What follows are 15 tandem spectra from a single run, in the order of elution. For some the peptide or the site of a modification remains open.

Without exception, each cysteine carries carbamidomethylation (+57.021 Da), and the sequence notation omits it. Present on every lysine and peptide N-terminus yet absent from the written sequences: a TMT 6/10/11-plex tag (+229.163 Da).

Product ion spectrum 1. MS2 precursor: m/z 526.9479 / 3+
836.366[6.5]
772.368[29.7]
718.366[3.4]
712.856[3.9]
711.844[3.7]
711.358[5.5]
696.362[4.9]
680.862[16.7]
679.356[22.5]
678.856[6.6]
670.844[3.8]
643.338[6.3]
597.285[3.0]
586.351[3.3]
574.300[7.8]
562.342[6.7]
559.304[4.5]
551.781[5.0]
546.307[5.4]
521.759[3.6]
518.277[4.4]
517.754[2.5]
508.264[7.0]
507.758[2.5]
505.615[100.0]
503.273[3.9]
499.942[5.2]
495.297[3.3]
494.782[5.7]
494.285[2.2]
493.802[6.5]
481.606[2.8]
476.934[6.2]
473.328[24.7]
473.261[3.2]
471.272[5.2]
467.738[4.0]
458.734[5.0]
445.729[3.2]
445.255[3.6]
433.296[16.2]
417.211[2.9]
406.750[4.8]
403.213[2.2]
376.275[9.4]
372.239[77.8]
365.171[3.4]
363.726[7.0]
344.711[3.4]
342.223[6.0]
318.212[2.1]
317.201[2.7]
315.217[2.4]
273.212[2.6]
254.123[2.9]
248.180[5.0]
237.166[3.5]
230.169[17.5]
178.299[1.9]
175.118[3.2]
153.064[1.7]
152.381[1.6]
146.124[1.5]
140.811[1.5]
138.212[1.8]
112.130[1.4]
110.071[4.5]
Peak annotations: no ion series assigned
Potential peptides: none found

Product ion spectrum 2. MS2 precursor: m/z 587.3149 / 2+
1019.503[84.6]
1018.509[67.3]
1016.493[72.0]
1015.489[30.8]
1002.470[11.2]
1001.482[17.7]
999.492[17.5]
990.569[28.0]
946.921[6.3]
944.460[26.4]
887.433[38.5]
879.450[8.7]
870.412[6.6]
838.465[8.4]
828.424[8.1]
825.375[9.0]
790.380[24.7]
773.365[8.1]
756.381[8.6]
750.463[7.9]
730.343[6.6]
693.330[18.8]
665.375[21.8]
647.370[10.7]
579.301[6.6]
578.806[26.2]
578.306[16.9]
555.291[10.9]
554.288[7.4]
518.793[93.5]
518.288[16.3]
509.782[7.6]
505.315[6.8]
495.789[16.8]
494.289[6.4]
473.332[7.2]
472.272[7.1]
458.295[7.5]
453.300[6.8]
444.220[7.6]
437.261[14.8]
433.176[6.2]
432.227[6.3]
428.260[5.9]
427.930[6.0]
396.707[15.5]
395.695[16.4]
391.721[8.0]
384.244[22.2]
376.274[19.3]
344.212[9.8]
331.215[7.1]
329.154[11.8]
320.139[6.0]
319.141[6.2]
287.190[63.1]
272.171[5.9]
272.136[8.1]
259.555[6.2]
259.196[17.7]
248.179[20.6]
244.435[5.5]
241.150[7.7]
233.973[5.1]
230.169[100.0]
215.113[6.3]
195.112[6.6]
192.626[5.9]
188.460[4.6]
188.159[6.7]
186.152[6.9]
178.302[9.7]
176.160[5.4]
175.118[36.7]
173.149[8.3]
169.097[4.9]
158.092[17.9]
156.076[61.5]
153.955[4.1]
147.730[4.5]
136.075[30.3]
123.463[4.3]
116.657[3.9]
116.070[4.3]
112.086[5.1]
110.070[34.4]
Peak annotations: 175.118 (y1) | 693.330 (y5) | 790.380 (y6) | 395.695 (y6++) | 887.433 (y7) | 444.220 (y7++) | 287.190 (b1) | 384.244 (b2) | 999.492 (b7) | 158.092 (y1-NH3) | 773.365 (y6-NH3) | 870.412 (y7-NH3) | 259.196 (a1) | 453.300 (a3) | 578.306 (prec-H2O++) | 578.806 (prec-NH3++) | 112.086 (immonium R-NH3) | 230.169 (tag ion)
Potential peptides: {"GPPFNQER": "medium, 65%"}

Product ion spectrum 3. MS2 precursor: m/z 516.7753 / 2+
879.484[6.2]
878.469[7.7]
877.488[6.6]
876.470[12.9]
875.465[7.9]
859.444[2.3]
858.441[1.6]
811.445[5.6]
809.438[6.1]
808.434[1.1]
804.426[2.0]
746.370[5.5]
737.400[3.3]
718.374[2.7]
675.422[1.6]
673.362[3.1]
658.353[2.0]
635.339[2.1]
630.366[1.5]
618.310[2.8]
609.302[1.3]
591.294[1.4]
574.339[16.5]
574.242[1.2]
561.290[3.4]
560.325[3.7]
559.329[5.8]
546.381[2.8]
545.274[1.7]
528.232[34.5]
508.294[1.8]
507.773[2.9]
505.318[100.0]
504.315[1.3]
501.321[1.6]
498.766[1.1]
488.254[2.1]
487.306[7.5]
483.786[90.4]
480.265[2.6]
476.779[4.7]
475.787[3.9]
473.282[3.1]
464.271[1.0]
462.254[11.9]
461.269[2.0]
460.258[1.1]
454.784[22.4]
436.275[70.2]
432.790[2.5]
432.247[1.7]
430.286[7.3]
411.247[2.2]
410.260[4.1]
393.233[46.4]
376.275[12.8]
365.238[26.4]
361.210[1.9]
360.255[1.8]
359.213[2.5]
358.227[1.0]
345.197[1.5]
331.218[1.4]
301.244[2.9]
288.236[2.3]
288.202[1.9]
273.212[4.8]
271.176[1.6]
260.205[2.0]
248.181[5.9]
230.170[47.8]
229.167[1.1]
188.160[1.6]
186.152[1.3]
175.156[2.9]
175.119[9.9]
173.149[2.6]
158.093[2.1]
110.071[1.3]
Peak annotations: no ion series assigned
Potential peptides: unidentified

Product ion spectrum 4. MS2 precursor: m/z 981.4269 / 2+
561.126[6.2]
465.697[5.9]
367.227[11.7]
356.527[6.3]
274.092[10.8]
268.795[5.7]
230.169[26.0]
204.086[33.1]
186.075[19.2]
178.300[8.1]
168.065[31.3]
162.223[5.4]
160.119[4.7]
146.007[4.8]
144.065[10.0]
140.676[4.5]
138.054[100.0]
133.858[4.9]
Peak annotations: no ion series assigned
Potential peptides: none found

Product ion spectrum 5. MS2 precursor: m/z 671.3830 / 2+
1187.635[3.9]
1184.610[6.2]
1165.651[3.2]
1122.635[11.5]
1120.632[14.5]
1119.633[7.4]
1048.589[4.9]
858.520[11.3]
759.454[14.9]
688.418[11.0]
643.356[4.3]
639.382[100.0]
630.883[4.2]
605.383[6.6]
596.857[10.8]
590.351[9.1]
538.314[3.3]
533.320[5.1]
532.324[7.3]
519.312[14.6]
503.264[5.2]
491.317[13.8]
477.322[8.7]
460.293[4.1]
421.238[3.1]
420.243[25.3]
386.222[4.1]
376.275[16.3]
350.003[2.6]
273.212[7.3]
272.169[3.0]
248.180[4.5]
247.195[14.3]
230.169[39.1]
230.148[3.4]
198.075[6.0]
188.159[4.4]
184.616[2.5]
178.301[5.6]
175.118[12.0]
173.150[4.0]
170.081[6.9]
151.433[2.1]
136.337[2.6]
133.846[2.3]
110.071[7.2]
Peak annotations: no ion series assigned
Potential peptides: not identified

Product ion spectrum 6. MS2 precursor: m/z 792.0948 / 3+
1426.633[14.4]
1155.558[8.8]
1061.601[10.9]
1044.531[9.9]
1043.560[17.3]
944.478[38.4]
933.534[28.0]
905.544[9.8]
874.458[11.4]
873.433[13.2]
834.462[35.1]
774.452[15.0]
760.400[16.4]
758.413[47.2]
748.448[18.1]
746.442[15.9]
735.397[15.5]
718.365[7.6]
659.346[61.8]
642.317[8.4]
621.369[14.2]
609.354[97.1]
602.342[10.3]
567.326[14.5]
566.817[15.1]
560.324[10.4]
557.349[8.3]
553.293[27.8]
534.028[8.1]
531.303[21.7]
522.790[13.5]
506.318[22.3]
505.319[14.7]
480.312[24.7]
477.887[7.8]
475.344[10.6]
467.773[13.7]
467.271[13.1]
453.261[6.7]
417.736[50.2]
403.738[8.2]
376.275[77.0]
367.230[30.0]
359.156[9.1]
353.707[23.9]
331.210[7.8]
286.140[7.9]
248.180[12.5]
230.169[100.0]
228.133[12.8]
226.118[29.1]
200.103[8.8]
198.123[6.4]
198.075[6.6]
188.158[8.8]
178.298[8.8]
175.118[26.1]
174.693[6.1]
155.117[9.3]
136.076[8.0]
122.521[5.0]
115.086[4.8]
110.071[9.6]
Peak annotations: no ion series assigned
Potential peptides: no confident match

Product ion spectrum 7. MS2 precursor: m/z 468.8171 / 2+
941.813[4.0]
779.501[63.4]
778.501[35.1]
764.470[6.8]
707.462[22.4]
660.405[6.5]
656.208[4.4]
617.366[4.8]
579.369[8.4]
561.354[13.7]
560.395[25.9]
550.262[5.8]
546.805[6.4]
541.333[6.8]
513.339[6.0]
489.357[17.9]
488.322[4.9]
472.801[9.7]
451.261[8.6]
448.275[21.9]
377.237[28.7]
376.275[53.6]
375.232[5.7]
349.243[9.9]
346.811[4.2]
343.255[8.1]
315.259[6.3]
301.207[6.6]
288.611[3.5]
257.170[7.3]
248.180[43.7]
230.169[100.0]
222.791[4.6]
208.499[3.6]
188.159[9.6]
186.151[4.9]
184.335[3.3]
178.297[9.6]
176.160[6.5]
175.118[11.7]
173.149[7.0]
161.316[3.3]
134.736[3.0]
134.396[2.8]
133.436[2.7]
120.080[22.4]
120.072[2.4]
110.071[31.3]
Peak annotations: no ion series assigned
Potential peptides: none found

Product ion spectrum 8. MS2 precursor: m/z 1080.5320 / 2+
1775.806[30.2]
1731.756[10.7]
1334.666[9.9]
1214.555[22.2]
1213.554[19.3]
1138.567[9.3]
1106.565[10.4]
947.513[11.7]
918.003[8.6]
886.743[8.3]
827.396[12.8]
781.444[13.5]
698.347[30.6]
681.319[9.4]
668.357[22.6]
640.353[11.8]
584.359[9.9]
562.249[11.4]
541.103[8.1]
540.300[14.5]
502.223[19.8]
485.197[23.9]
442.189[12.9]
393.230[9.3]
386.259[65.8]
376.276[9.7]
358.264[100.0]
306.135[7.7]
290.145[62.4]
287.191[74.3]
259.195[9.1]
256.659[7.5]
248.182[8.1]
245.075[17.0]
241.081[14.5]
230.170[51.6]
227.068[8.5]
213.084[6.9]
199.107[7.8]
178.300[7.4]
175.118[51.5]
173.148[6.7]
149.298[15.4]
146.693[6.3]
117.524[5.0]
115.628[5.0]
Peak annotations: 175.118 (y1) | 290.145 (y2) | 502.223 (y4) | 698.347 (y6) | 827.396 (y7) | 1213.554 (y11) | 287.191 (b1) | 386.259 (b2) | 584.359 (b4) | 947.513 (b7) | 485.197 (y4-NH3) | 681.319 (y6-NH3) | 259.195 (a1) | 358.264 (a2) | 199.107 (internal PT) | 213.084 (internal PD) | 562.249 (internal PTFTD) | 230.170 (tag ion) | 1214.555 (y11 iso1)
Potential peptides: {"GVPTFTDSAVEEPVPDDR": "fairly high, 90%"}

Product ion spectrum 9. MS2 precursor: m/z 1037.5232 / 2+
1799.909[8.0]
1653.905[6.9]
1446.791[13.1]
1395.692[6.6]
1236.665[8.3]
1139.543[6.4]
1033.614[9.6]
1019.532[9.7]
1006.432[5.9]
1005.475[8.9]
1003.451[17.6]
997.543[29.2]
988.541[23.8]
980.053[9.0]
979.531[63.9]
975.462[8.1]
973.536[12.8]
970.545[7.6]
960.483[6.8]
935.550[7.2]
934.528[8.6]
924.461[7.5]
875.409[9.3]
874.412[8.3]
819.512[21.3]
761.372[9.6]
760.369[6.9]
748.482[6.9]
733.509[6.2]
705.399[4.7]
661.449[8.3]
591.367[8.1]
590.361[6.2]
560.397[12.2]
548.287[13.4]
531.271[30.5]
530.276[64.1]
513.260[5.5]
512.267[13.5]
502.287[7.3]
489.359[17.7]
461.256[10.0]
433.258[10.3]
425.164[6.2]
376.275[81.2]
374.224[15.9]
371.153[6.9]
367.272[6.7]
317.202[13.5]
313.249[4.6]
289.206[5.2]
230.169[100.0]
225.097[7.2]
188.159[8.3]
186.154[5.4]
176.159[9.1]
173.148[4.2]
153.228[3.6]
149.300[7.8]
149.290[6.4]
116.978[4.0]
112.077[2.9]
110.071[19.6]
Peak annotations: no ion series assigned
Potential peptides: no confident match

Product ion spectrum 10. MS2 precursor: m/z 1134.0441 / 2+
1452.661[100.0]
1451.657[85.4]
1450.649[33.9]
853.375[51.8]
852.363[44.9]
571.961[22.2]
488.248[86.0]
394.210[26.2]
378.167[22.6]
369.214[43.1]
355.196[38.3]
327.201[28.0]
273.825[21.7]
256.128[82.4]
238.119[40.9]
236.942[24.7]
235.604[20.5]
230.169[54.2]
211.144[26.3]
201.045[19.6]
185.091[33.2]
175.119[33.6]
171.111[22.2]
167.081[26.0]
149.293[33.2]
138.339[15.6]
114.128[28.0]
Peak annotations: no ion series assigned
Potential peptides: no reliable match

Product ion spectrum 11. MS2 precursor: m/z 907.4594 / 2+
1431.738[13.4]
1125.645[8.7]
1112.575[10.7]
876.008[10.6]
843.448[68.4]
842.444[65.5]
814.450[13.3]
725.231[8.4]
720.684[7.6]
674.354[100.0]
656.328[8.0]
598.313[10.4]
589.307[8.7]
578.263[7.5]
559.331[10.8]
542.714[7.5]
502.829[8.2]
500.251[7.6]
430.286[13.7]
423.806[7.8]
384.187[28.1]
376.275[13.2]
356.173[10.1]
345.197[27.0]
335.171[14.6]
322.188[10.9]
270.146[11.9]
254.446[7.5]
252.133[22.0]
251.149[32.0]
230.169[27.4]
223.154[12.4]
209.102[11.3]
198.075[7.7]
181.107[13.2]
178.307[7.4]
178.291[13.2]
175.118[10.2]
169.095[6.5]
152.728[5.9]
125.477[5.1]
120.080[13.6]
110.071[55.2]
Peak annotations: no ion series assigned
Potential peptides: none found

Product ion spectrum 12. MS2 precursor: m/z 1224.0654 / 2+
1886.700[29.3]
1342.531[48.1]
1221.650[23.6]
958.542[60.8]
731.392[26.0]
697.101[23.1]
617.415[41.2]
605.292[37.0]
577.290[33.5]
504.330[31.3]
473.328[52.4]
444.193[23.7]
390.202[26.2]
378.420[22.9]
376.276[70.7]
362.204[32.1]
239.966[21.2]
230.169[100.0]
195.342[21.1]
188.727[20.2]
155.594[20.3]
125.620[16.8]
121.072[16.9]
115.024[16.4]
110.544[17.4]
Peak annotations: 376.276 (y1) | 504.330 (y2) | 617.415 (y3) | 958.542 (y6) | 390.202 (b1) | 605.292 (b3) | 1342.531 (b9) | 362.204 (a1) | 230.169 (tag ion)
Potential peptides: {"CSQCEEGFDFPEDLQK": "fairly high, 90%"}

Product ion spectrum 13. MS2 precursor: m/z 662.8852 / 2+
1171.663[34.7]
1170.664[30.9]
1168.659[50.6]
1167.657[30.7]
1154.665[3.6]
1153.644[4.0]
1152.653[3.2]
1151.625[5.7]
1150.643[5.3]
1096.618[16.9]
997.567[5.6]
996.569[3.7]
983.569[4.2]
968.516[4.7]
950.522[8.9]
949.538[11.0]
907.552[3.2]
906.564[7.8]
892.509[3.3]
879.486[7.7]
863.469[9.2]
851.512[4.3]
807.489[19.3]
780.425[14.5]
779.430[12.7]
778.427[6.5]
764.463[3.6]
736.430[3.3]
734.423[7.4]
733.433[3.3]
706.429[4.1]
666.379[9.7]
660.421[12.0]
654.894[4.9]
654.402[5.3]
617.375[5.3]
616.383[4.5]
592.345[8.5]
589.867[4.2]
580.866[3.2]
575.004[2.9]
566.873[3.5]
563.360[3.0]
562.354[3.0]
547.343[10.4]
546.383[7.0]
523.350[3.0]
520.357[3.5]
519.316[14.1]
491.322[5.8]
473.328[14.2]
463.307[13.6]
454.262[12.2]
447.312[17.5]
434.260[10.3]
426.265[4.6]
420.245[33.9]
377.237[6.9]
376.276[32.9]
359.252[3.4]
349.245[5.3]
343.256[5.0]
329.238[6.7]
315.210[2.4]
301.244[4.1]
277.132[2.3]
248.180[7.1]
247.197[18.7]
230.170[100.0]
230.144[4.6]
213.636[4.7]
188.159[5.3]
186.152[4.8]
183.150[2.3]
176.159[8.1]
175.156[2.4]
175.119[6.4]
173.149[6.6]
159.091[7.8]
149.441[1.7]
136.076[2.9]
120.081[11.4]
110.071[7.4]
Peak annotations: 376.276 (y1) | 463.307 (y2) | 592.345 (y3) | 778.427 (y4) | 377.237 (b1) | 434.260 (b2) | 547.343 (b3) | 733.433 (b4) | 359.252 (y1-NH3) | 349.245 (a1) | 120.081 (immonium F) | 159.091 (immonium W) | 230.170 (tag ion)
Potential peptides: {"FGLWESK": "fairly high, 85%"}

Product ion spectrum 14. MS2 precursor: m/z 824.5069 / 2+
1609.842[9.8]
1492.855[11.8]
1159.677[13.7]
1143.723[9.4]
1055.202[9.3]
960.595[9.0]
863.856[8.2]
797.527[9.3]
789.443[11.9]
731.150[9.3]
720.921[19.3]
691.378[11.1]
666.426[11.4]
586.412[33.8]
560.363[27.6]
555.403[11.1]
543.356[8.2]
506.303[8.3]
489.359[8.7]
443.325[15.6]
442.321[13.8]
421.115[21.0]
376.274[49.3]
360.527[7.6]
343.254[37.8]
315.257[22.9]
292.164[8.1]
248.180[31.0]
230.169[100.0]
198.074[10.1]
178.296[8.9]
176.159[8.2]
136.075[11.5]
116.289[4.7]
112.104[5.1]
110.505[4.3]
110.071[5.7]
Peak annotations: 376.274 (y1) | 560.363 (y3) | 343.254 (b1) | 442.321 (b2) | 555.403 (b3) | 797.527 (b5) | 960.595 (b6) | 315.257 (a1) | 136.075 (immonium Y) | 230.169 (tag ion)
Potential peptides: {"IVILEYQPSK": "fairly high, 85%"}

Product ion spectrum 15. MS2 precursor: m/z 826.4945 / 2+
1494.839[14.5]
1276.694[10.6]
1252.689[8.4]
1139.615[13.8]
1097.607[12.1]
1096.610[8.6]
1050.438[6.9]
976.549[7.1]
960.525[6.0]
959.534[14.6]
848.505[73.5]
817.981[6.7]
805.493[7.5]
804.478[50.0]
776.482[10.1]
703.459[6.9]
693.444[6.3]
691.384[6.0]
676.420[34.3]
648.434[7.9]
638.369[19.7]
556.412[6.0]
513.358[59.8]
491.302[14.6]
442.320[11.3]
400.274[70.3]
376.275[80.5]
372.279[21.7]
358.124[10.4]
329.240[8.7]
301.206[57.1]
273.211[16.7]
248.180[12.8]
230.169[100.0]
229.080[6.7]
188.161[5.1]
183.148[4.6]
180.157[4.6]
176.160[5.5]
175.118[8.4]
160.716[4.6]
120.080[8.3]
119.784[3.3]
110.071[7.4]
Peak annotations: 376.275 (y1) | 848.505 (y5) | 301.206 (b1) | 400.274 (b2) | 513.358 (b3) | 676.420 (b4) | 804.478 (b5) | 959.534 (y6-NH3) | 273.211 (a1) | 372.279 (a2) | 776.482 (a5) | 817.981 (prec-NH3++) | 230.169 (tag ion)
Potential peptides: {"AVLYQVLEMK": "medium, 75%"}

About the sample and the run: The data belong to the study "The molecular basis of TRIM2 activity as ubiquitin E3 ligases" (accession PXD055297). Species in the dataset: Homo sapiens and Mus musculus. Recorded for this sample: method: TMT isobaric labelling, high pH reversed-phase fractionation, nanoLC-MS/MS DDA; fraction: fraction 7. The digestion used trypsin. For these spectra the fragmentation method was HCD.